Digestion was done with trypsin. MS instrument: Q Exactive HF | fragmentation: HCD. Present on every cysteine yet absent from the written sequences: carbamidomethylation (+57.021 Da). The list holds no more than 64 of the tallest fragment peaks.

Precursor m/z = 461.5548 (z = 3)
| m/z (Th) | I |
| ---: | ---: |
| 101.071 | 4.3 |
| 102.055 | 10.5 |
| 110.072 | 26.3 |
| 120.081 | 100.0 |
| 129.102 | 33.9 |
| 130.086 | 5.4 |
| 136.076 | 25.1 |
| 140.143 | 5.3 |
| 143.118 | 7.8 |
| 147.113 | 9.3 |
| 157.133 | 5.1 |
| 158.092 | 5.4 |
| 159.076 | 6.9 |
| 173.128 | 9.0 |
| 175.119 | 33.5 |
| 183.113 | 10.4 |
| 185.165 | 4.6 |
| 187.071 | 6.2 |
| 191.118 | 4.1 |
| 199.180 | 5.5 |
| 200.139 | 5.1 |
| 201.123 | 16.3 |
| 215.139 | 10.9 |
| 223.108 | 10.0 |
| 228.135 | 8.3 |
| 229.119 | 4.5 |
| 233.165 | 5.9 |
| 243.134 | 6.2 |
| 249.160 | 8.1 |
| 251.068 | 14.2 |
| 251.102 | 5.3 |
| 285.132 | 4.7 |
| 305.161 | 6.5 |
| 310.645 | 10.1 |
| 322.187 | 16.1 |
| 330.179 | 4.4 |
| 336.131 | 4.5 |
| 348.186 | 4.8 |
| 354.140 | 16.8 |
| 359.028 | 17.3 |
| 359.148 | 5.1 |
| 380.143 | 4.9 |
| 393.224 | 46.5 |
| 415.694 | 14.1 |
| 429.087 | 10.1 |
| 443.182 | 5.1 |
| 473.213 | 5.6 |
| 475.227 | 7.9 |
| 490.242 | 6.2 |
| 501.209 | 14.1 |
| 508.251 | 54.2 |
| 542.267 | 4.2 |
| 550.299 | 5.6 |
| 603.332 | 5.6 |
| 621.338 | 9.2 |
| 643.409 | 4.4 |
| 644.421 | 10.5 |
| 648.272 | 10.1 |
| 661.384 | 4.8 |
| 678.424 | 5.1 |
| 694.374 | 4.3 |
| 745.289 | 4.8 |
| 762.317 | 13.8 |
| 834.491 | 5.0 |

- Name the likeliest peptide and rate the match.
  SEHFFNLDAFR
Match probability: 0.99

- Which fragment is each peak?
  imm. E = 102.06 | imm. H = 110.07 | imm. F = 120.08 | y1-NH3 = 158.09 | internal-DA-CO = 159.08 | y1 = 175.12 | internal-DA = 187.07 | internal-NL-CO = 200.14 | internal-LD-CO = 201.12 | internal-NL = 228.14 | internal-LD = 229.12 | internal-HF = 285.13 | y2-NH3 = 305.16 | y2 = 322.19 | b3-H2O = 336.13 | b3 = 354.14 | y3 = 393.22 | a4 = 473.21 | y4-H2O = 490.24 | b4 = 501.21 | y4 = 508.25 | y5 = 621.34 | b5 = 648.27 | b6-NH3 = 745.29 | b6 = 762.32

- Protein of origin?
  CUB and zona pellucida-like domain-containing protein 1 (pdam_00015660, A0A3M6V1L8, Pocillopora damicornis), residues 550 to 560; number of other genes with the same peptide: 1.

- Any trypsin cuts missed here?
  No site was missed.